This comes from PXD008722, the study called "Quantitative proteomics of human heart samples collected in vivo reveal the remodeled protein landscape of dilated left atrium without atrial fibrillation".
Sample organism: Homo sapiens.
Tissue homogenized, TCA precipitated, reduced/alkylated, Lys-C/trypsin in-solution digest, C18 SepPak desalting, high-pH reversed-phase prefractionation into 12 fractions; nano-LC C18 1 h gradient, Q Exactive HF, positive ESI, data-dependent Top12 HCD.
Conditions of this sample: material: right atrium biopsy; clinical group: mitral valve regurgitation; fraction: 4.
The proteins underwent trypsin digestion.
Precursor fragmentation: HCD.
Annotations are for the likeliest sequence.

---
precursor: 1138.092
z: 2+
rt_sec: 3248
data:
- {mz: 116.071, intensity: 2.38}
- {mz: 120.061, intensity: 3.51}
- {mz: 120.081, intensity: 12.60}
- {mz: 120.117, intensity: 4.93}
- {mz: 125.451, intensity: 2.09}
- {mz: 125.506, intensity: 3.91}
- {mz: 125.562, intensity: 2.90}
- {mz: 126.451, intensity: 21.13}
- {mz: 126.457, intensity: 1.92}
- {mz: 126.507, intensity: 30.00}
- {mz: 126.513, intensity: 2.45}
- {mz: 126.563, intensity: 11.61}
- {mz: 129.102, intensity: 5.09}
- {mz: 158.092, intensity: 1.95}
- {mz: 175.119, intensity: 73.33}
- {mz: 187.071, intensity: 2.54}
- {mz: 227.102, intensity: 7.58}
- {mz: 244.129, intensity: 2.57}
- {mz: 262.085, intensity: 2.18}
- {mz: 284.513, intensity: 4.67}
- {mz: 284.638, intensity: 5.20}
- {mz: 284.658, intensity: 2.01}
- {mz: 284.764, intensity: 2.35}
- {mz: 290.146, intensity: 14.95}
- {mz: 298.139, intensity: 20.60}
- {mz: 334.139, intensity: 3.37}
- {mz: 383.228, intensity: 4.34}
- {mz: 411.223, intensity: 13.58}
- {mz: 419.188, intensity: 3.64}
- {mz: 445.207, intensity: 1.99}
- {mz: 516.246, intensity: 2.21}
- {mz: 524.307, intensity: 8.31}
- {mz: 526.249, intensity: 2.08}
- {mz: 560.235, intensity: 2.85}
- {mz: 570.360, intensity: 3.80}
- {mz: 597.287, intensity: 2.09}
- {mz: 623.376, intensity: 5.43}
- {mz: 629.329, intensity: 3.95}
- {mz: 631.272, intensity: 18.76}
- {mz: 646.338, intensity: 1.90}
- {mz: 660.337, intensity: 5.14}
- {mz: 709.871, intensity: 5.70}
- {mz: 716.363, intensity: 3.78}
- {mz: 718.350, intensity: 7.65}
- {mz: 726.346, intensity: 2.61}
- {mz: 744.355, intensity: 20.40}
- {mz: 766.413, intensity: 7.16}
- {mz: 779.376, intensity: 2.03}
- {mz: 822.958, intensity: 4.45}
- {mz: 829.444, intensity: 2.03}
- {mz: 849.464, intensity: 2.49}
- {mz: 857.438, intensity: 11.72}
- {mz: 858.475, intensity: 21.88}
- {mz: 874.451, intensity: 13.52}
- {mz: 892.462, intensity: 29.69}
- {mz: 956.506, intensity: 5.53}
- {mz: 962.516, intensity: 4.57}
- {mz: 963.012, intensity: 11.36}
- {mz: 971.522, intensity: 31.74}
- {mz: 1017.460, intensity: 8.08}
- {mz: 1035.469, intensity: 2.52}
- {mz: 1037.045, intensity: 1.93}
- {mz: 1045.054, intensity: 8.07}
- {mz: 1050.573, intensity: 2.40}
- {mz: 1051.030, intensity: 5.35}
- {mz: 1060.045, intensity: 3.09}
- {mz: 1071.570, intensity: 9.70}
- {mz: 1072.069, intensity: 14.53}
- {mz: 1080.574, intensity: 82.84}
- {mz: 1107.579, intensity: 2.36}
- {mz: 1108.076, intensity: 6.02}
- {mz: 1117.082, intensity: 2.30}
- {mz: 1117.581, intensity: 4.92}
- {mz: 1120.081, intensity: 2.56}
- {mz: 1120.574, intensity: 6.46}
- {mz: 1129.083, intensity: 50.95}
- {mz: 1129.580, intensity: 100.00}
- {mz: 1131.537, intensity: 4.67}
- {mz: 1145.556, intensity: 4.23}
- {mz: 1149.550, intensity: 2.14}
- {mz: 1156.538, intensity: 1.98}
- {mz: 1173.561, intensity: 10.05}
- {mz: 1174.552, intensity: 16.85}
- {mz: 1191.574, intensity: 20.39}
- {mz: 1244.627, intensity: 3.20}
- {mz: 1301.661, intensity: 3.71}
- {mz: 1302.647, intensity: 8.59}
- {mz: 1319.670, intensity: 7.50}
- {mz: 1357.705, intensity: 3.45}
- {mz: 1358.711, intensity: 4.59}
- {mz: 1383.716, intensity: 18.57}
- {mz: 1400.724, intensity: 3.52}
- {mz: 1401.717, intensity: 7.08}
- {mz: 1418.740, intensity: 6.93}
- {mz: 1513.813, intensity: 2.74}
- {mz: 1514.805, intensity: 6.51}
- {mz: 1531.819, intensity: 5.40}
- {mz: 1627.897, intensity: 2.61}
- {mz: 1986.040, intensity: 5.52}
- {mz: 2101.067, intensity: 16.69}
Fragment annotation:
- precursor-17^2+, 1129.580
- y19^2+, 1080.574
- y1, 175.119
- precursor-18^2+, 1129.083
- y17^2+, 971.522
- y7, 892.462
- y15^2+, 858.475
- internal PEA, 298.139
- b7, 744.355
- y10, 1191.574
- b6, 631.272
- b13, 1383.716
- y10-17, 1174.552
- b19, 2101.067
- y2, 290.146
- y19-17^2+, 1072.069
- internal PEAI, 411.223
- y7-18, 874.451
- imm F, 120.081
- b8, 857.438
- y17-17^2+, 963.012
- y10-18, 1173.561
- y19-18^2+, 1071.570
- y11-17, 1302.647
- internal PEAII, 524.307
- y18^2+, 1045.054
- internal PE, 227.102
- y11, 1319.670
- y13^2+, 766.413
- y12-17, 1401.717
- y12, 1418.740
- y13-17, 1514.805
- y12^2+, 709.871
- b9, 956.506
- b18, 1986.040
- internal PEAIIV, 623.376
- y13, 1531.819
- b19^2+, 1051.030
- y11^2+, 660.337
- y17-18^2+, 962.516
- y14^2+, 822.958
- a7, 716.363
- y11-18, 1301.661
- y3, 419.188
- y12-18, 1400.724
- b3, 334.139
- b5, 560.235
- y13-18, 1513.813
- b7-18, 726.346
- b2, 187.071
- y15-18^2+, 849.464
- y6, 779.376
- a8, 829.444
- internal AFPE, 445.207
- y1-17, 158.092
Interpretation: DAFPEAIIVKPSDIFGREDR, high
Share of listed intensity explained: 79%; Backbone bonds with an ion: 14 of 19; Taxon: Homo sapiens; Observed mass: 2274.169 Da